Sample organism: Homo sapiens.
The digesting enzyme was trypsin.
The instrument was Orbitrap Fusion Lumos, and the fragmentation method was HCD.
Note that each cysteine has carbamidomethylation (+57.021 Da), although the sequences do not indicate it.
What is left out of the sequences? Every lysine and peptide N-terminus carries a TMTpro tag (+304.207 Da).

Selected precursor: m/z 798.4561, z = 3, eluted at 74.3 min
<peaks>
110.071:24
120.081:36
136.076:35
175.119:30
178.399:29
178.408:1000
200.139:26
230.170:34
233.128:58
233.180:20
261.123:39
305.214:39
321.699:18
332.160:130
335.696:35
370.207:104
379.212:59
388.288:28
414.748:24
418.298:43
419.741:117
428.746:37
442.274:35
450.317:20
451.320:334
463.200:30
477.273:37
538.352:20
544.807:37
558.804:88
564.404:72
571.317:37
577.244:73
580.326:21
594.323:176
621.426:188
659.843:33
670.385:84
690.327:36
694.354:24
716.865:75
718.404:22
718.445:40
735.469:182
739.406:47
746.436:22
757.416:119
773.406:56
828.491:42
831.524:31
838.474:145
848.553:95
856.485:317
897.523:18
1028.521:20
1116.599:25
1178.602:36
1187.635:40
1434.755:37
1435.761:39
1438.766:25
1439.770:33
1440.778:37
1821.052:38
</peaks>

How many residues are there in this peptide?
The peptide has 16 residues.

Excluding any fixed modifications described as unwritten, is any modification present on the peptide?
Nope.

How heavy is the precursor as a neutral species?
Evaluating 3 × (m/z − 1.00728) gives 2392.346 Da.

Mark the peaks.
y(1): 451.320
y(2): 564.404
y(3): 621.426
y(4): 735.469
y(5): 848.553
b(1): 442.274
b(2): 571.317
b(3): 670.385
b(3)(2+): 335.696
b(4): 757.416
b(4)(2+): 379.212
b(5): 856.485
b(5)(2+): 428.746
b(6)(2+): 477.273
b(7): 1116.599
b(7)(2+): 558.804
b(8): 1187.635
b(8)(2+): 594.323
b(9)(2+): 659.843
b(10)(2+): 716.865
b(11)(2+): 773.406
y(4)-NH3: 718.445
y(5)-NH3: 831.524
b(4)-H2O: 739.406
b(4)-H2O(2+): 370.207
b(5)-H2O: 838.474
b(5)-H2O(2+): 419.741
a(5): 828.491
internal PY-CO: 233.128
internal PY: 261.123
internal PYA: 332.160
internal PYAM: 463.200
internal PYAMN: 577.244
internal PYAMNL: 690.327
imm. H: 110.071
imm. Y: 136.076
intact tag: 305.214

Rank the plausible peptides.
HEVSVPYAMNLLNGIK
Chance of being right: 99%

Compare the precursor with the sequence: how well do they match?
Theory gives m/z 798.4551; the error is then +1.3 ppm.